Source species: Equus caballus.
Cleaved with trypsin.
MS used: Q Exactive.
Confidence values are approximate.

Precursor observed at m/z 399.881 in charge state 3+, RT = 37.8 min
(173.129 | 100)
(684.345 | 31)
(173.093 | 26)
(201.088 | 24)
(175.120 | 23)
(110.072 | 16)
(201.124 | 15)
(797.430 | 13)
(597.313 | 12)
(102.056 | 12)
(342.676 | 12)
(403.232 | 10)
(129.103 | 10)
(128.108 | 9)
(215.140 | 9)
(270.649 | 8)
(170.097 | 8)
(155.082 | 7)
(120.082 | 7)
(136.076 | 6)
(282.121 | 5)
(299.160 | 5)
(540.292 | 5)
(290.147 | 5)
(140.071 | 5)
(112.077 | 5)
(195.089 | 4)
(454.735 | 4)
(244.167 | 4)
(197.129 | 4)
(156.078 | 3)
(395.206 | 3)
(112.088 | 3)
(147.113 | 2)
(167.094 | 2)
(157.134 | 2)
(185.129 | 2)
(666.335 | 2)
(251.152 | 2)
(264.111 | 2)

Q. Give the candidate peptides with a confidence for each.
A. SLAELSGHLDR, probability 99%

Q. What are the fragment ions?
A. 102.056: E immonium, 110.072: H immonium, 112.088: R-NH3 immonium, 157.134: int. LA-CO, 167.094: int. GH-CO, 173.093: int. AE-CO, 173.129: a2, 175.120: y1, 185.129: int. LA, 195.089: int. GH, 201.088: int. AE, 201.124: b2, 244.167: a3, 251.152: int. HL, 264.111: int. SGH-H2O, 270.649: y4^2, 282.121: int. SGH, 290.147: y2, 299.160: y5^2, 342.676: y6^2, 395.206: int. LSGH, 403.232: y3, 454.735: y8-H2O^2, 540.292: y4, 597.313: y5, 666.335: y6-H2O, 684.345: y6, 797.430: y7

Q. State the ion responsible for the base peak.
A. The peak at m/z 173.129 belongs to a2, i.e. the first 2 residues (SL), charge 1+, minus CO.

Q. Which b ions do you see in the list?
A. b2.

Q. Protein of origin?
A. Apolipoprotein A-IV (APOA4, F6RZ27), residues 291 to 301.

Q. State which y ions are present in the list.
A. y1, y2, y3, y4, y5, y6 and y7.